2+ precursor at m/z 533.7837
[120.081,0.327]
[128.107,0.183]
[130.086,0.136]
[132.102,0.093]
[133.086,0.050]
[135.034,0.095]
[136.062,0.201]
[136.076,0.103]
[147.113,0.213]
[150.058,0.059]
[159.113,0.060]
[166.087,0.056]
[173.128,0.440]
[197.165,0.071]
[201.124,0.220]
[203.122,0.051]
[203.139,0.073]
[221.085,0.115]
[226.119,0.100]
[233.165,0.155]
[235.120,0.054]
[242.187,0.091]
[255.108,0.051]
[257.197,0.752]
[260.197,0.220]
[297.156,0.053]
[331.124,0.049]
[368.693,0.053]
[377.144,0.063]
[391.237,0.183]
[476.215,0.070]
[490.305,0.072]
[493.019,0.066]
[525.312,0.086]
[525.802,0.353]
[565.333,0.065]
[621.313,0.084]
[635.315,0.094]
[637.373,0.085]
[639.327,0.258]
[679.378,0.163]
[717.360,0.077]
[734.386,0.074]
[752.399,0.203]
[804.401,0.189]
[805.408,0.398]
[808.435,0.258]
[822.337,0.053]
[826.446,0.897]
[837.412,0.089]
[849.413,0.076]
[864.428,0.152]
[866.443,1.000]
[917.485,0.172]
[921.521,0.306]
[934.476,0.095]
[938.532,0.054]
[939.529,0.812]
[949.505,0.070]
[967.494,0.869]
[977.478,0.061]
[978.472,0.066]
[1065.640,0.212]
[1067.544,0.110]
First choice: VTNDFVMLK, 99%
Modified residues: none; Chemical formula: C48H79N11O14S; Matched intensity: 36%; Bond coverage: 8 of 8; Protein: Large ribosomal subunit protein uL3 (RPL3, P39023); Observed mass: 1065.553 Da
Peak labels:
| m/z | ion |
|---|---|
| 866.44 | y(7) |
| 967.49 | y(8) |
| 173.13 | a(2) |
| 120.08 | F immonium |
| 201.12 | b(2) |
| 260.20 | y(2) |
| 147.11 | y(1) |
| 752.40 | y(6) |
| 391.24 | y(3) |
| 130.09 | y(1)-NH3 |
| 637.37 | y(5) |
| 849.41 | y(7)-NH3 |
| 734.39 | y(6)-H2O |
| 490.31 | y(4) |
| 476.22 | internal-NDFV |
| 377.14 | internal-NDF |
| 297.16 | b(3)-H2O |
| 331.12 | internal-TND |
Likely interfering peptide: KLFNGTFLK/2 at m/z 534.32, with b(2) 242.19, y(5) 565.33, y(6) 679.38, b(7) 808.44, y(7) 826.45, b(8) 921.52, y(8) 939.53

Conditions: The sample material stems from Homo sapiens. Recorded for this sample: material: primary tumor tissue (colon); clinical group: colorectal adenocarcinoma; extract: HLA class I peptides (W6/32 immunoprecipitation). A protease was not used on the sample before the peptides were measured. These spectra were measured on Orbitrap Ascend.